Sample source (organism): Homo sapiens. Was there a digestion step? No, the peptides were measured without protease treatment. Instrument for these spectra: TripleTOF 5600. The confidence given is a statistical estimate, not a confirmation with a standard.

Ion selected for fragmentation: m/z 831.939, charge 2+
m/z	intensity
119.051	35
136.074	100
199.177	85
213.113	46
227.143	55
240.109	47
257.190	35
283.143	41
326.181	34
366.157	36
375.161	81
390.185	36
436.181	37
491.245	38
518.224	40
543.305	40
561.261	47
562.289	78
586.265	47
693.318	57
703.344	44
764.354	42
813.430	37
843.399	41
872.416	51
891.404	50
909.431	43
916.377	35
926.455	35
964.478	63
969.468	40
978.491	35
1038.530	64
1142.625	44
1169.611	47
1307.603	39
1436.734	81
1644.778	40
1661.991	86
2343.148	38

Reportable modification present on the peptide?
No reportable modification.

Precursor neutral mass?
Taking the proton mass 1.00728 off the m/z and then multiplying by 2 gives 1661.863 Da.

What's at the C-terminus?
That is asparagine (N).

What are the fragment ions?
a2 199.177 | y3 390.185 | y4 491.245 | y5 562.289 | y6 693.318 | y7 764.354 | y9 964.478 | y12 1307.603 | y13 1436.734

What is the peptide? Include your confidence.
1) LIEETISIAMATKEN [99%]

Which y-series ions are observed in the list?
y3, y4, y5, y6, y7, y9, y12 and y13.

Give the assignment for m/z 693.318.
The identity of the m/z 693.318 peak is y6: the last 6 residues (MATKEN), charge 1+.